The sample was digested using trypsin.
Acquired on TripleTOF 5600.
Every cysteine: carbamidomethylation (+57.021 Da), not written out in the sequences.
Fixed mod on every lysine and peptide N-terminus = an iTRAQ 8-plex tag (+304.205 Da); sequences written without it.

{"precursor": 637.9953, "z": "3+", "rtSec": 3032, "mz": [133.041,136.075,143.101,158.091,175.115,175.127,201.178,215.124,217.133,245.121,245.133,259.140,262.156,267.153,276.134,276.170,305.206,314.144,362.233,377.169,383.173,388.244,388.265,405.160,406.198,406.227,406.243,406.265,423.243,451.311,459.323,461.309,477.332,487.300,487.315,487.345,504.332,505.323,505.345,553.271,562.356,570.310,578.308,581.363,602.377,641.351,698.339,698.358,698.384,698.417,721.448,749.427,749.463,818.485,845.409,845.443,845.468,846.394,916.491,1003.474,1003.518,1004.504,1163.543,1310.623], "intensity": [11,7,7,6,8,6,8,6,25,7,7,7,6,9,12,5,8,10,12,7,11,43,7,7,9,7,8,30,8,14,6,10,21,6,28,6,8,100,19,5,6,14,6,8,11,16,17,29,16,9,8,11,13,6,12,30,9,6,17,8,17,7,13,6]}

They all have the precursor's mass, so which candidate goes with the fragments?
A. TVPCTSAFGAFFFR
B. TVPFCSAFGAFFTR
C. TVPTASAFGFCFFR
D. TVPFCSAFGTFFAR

TVPFCSAFGAFFTR (B). Matching the b and y ions to the spectrum gives 4 for A, 13 for B, 4 for C and 10 for D.

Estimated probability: 0.99
Peaks accounted for: [(158.091, "y1-NH3"), (245.133, "int PF"), (259.140, "y2-NH3"), (276.170, "y2"), (406.265, "b1"), (423.243, "y3"), (477.332, "a2"), (487.315, "b2-H2O"), (505.323, "b2"), (553.271, "y4-NH3"), (570.310, "y4"), (602.377, "b3"), (641.351, "y5"), (698.358, "y6"), (749.463, "b4"), (845.443, "y7"), (916.491, "y8"), (1003.518, "y9"), (1163.543, "y10"), (1310.623, "y11")]